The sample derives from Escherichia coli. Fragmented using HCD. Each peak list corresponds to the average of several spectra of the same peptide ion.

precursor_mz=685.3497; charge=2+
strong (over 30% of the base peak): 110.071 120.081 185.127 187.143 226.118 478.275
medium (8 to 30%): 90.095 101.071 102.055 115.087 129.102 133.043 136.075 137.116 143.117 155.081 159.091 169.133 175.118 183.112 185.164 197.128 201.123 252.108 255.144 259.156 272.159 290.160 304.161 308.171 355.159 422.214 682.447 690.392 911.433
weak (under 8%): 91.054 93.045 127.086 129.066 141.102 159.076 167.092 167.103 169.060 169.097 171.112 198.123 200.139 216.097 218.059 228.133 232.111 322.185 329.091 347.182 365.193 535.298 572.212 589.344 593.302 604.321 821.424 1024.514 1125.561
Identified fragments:
  110.071 imm(H)
  120.081 imm(F)
  478.275 y4
  185.127 y1
  911.433 y8
  272.159 int(TIG)
  322.185 y2
  1125.561 y10
  593.302 y5
  1024.514 y9
Ranked matches: {"MLTIGNFDGVHR(+10)": 0.99}
Modifications: a heavy SILAC label on R12; Explained intensity: 33%; Bonds covered: 7 of 11; Order not shown by the fragments: M1-L2, G5-F7, G9-V10